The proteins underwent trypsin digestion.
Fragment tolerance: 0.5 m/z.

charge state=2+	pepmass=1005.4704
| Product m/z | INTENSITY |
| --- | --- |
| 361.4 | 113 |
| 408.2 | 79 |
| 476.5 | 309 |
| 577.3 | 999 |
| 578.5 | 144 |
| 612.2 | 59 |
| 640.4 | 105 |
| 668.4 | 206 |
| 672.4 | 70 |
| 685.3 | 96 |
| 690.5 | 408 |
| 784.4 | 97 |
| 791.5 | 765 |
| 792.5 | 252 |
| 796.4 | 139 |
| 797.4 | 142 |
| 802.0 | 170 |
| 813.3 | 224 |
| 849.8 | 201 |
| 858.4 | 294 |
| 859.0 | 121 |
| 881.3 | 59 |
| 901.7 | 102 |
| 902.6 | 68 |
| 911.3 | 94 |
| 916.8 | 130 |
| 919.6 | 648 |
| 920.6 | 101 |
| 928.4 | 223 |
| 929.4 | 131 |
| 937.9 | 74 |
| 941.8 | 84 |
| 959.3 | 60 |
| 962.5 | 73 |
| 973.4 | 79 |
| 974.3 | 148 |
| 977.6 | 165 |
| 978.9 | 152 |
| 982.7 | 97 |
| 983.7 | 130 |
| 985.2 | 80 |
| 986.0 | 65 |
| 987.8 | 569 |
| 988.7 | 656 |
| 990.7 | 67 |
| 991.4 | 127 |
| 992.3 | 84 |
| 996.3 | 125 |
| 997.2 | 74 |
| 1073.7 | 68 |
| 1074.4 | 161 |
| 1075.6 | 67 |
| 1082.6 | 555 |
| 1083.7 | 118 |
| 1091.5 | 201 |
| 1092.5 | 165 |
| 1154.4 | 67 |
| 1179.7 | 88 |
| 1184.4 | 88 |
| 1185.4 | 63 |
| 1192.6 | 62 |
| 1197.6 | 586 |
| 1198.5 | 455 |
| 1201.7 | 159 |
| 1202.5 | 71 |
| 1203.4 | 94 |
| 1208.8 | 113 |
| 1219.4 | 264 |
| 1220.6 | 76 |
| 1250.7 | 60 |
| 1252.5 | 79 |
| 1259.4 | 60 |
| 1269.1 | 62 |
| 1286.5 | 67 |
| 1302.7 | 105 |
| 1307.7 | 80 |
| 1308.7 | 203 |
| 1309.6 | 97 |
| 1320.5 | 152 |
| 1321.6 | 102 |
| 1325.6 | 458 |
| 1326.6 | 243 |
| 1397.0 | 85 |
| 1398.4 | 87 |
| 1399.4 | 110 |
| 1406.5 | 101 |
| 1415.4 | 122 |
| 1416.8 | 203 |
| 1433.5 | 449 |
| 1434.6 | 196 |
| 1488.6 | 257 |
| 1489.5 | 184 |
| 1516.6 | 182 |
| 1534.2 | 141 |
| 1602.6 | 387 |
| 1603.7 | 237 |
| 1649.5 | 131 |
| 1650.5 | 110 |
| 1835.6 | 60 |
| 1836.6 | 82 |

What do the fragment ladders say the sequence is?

The neutral mass of the precursor (m/z 1005.4704, 2+) is 2008.926 Da.

From a start of water plus a proton (19.018), the y ions read from the C-terminal end:
y(n) 361.4: +342.4 = perhaps R + W (order unknown)
y(n) 476.5: +115.1 = D
y(n) 577.3: +100.8 = T
y(n) 690.5: +113.2 = L/I
y(n) 791.5: +101.0 = T
y(n) 919.6: +128.1 = K/Q
y(n) 1082.6: +163.0 = Y
y(n) 1197.6: +115.0 = D
y(n) 1325.6: +128.0 = K/Q
y(n) 1488.6: +163.0 = Y
y(n) 1602.6: +114.0 = N
The last y ion falls 407.3 short of MH+, which corresponds to residues not identified by this step

The b series is read from the N-terminus and starts from a proton (1.007):
b(n) 408.2: +407.2 = residues not identified by this step
b(n) 685.3: +277.1 = perhaps N + Y (order unknown)
b(n) 813.3: +128.0 = K/Q
b(n) 928.4: +115.1 = D
b(n) 1091.5: +163.1 = Y
b(n) 1219.4: +127.9 = K/Q
b(n) 1320.5: +101.1 = T
b(n) 1433.5: +113.0 = L/I
b(n) 1835.6: +402.1 = residues not identified by this step
The last b ion falls 156.3 short of MH+ minus water, which corresponds to R

b 1835.6 plus y 361.4 differs from the neutral mass plus two protons by 186.1 = perhaps W, or A + D, or E + G, or S + V (order unknown)

Reading, N- to C-terminus: (407.2 Da)NY(K/Q)DY(K/Q)TLTD(186.1 Da)R (unresolved stretches are given as masses). L stands for leucine or isoleucine, which have the same mass.

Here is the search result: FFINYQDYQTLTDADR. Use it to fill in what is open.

FFI weighs 407.221, for the gap of 407.2.
AD weighs 186.064, for the gap of 186.1.
Peptide mass: 2008.917 Da (calculated).

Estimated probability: 0.99
Peaks accounted for: 361.4 y3 | 408.2 b3 | 476.5 y4 | 577.3 y5 | 578.5 y5+i | 668.4 b5-NH3 | 672.4 y6-H2O | 685.3 b5 | 690.5 y6 | 791.5 y7 | 792.5 y7+i | 796.4 b6-NH3 | 802.0 y13^2 | 813.3 b6 | 858.4 y14^2 | 911.3 b7-NH3 | 919.6 y8 | 920.6 y8+i | 928.4 b7 | 929.4 b7+i | 996.3 parent-H2O^2 | 1073.7 b8-H2O | 1074.4 b8-NH3 | 1075.6 b8-NH3+i | 1082.6 y9 | 1083.7 y9+i | 1091.5 b8 | 1092.5 b8+i | 1197.6 y10 | 1198.5 y10+i | 1219.4 b9 | 1302.7 b10-H2O | 1307.7 y11-H2O | 1320.5 b10 | 1321.6 b10+i | 1325.6 y11 | 1326.6 y11+i | 1416.8 b11-NH3 | 1433.5 b11 | 1434.6 b11+i | 1488.6 y12 | 1489.5 y12+i | 1602.6 y13 | 1603.7 y13+i | 1835.6 b15 | 1836.6 b15+i